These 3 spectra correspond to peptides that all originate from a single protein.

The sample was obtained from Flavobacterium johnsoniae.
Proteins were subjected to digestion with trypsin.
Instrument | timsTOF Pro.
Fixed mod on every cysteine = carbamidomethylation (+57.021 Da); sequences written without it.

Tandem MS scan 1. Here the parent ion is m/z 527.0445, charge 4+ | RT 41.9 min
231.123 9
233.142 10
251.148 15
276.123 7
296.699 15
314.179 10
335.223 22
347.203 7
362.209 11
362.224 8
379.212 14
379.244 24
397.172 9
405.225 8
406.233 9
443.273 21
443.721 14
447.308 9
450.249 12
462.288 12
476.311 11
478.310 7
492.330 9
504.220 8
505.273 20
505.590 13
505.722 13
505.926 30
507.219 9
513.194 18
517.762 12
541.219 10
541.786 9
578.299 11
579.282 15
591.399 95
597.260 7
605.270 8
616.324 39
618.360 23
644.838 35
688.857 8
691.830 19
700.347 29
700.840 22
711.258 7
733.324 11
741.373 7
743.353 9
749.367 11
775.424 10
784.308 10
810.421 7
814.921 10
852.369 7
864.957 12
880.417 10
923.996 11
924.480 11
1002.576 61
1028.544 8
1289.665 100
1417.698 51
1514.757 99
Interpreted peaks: y5 (505.273); y6 (618.360); y9 (1002.576); y11^2 (616.324); y12^2 (644.838); y13 (1417.698); y14 (1514.757); y14^3 (505.590); b3 (379.244); b4 (478.310); b5 (591.399); y13-H2O^2 (700.347); y13-NH3^2 (700.840); y14-NH3^2 (749.367); b3-NH3 (362.224); internal HI (251.148); internal PEGND (513.194)
Candidates:
1. KHIVLPEGNDDRIITAASR | 0.99

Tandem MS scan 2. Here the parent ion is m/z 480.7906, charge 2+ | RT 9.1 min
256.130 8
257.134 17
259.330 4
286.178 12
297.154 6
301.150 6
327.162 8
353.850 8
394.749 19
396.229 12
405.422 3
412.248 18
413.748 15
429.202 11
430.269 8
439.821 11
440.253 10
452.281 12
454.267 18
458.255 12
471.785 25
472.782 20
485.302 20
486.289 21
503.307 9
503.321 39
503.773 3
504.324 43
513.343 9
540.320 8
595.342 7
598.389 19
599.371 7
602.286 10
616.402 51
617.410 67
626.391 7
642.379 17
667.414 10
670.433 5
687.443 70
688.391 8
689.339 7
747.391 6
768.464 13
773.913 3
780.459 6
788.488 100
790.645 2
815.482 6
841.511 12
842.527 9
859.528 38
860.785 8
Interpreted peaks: y4 (503.321); y5 (616.402); y6 (687.443); y7 (788.488); y7^2 (394.749); y8 (859.528); y8^2 (430.269); y4-NH3 (486.289); y5-H2O (598.389); y5-NH3 (599.371); y8-H2O (841.511); b3-H2O (256.130); b4-H2O (327.162); b5-H2O (440.253); b7-H2O (667.414); p-H2O^2 (471.785); internal TAI (286.178)
Candidates:
1. TATAIVKEK | 0.99

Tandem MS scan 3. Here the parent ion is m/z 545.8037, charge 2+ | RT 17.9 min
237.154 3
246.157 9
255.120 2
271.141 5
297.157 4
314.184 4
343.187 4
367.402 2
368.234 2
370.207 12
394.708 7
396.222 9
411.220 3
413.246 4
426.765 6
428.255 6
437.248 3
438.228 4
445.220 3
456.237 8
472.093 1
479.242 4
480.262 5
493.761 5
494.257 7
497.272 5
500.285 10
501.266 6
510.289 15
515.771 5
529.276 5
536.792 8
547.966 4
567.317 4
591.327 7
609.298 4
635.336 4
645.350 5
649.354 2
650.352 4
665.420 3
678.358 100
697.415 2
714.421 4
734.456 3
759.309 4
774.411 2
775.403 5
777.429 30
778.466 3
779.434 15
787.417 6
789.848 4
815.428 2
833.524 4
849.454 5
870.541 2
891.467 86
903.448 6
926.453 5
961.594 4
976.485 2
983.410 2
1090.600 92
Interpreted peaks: y2 (246.157); y5 (591.327); y6 (678.358); y7 (777.429); y8 (891.467); y9^2 (510.289); b3 (314.184); b4 (413.246); b5 (500.285); b7 (714.421); b3-NH3 (297.157); b4-NH3 (396.222); p-H2O^2 (536.792); p (1090.600)
Candidates:
1. AKNVSITMAR | 0.99

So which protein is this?
Phosphate acetyltransferase (SAMN05444388_10446, A0A1M5M4L0).

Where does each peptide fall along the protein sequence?
KHIVLPEGNDDRIITAASR (386-404), AKNVSITMAR (462-471), TATAIVKEK (591-599).

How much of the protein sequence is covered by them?
The coverage comes to 38 of 697 residues, or 5%.